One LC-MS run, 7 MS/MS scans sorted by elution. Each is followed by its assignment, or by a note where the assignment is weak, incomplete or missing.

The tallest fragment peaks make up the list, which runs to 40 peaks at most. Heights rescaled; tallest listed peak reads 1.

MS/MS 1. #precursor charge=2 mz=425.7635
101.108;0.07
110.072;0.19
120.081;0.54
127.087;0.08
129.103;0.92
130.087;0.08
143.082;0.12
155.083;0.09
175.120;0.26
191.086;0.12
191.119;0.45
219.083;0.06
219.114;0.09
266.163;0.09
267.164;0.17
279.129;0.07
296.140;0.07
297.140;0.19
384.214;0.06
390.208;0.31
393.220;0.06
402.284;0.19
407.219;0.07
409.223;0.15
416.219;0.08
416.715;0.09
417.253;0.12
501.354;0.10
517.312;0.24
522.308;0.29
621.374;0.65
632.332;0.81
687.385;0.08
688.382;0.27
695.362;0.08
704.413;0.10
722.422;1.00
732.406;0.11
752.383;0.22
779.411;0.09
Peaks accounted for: 101.108 (a1), 175.120 (y1), 409.223 (y3), 417.253 (prec-NH3 2+), 522.308 (y4), 621.374 (y5), 704.413 (y6-H2O), 722.422 (y6)
Interpretation: KTVLYAR - 95%

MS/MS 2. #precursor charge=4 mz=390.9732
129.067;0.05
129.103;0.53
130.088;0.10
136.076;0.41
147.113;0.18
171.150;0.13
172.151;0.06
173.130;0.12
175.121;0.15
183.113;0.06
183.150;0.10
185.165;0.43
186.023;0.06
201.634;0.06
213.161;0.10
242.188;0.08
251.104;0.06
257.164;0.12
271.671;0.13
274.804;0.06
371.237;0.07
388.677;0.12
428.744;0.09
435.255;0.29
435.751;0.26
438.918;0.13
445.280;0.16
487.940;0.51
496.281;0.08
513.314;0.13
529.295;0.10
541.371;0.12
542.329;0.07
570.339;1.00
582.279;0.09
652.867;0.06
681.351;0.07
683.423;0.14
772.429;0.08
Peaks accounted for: 129.103 (y1-H2O), 130.088 (y1-NH3), 136.076 (imm. Y), 147.113 (y1), 242.188 (b2), 271.671 (y5 2+), 428.744 (b7 2+), 445.280 (y4), 542.329 (y5)
Interpretation: KIEKELDYPGQIK - 90%

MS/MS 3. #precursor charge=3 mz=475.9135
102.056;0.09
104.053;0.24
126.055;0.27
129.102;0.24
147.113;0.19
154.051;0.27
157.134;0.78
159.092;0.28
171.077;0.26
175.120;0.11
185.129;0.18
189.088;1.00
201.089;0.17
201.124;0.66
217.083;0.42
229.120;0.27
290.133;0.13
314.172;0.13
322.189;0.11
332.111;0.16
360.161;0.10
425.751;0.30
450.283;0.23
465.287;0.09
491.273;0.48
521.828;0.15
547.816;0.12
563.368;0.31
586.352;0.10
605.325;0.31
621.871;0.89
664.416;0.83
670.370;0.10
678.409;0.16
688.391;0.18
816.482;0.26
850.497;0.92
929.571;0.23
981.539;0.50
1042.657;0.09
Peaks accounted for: no assignments
Interpretation: unidentified

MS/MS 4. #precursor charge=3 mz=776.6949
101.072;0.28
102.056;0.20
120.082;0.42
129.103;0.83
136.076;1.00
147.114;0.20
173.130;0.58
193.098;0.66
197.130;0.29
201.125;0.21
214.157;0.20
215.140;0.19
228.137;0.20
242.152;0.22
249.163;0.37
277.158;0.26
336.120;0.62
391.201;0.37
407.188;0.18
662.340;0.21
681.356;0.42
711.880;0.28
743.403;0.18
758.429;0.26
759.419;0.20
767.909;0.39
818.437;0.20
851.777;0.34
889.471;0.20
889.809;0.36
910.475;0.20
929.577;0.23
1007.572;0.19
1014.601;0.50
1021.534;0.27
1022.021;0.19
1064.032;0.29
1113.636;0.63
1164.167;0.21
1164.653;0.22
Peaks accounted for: no assignments
Interpretation: no confident match

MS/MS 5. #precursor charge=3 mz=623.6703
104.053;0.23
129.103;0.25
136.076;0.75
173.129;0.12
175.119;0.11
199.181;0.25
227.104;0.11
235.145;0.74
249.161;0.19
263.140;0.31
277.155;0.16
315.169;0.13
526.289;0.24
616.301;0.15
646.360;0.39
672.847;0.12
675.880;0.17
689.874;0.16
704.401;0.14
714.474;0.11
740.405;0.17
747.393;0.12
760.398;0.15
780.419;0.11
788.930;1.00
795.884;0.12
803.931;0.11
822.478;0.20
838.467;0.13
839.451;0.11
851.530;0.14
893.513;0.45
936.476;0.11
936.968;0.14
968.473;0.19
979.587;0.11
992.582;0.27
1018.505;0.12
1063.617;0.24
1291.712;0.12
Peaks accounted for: 175.119 (y1), 740.405 (b8)
Interpretation: GLAAALENGDAAKAQELAR - 30%

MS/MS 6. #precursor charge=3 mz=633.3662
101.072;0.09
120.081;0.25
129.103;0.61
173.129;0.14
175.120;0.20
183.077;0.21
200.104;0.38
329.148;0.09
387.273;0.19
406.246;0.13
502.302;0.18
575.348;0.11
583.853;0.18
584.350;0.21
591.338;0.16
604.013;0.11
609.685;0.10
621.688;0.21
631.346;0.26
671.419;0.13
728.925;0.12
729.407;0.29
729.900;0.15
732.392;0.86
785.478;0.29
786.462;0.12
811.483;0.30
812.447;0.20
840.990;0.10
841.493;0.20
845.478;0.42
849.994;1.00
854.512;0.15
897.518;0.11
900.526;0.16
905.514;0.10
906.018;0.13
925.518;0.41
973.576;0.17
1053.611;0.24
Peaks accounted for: no assignments
Interpretation: not identified

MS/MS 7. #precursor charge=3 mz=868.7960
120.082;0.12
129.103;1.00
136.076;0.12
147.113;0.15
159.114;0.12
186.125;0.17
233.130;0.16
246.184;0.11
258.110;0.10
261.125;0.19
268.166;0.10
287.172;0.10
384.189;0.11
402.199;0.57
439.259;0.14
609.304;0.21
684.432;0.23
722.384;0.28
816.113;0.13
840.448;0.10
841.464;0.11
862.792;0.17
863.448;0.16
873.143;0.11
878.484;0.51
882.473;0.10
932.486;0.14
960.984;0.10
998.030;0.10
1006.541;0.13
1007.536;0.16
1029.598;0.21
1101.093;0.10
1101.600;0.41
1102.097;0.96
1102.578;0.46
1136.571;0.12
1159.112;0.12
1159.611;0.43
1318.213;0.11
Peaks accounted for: no assignments
Interpretation: no reliable match

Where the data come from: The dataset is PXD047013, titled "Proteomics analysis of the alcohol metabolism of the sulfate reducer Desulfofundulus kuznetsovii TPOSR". Organism of origin: Desulfofundulus sp. TPOSR. The study asks which enzymes a newly isolated thermophilic sulfate reducer uses to oxidise methanol, since its methyl transferase operon is incomplete. Cells were grown with sulfate and methanol, ethanol or lactate as electron donor, in medium with or without cobalt and vitamin B12, and whole-cell proteomes were compared by label-free quantification. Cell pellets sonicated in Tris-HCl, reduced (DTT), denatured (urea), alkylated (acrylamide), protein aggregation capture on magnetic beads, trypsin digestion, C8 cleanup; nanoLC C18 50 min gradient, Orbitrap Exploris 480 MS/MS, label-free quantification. Conditions of this sample: strain: TPOSR (DSM 110707); genome: GCF_011393055.1; material: cells; treatment: lactate (20 mM) as electron donor; time: mid-exponential phase. The proteins underwent trypsin digestion. Instrument used: Orbitrap Exploris 480. Fragmentation used: HCD.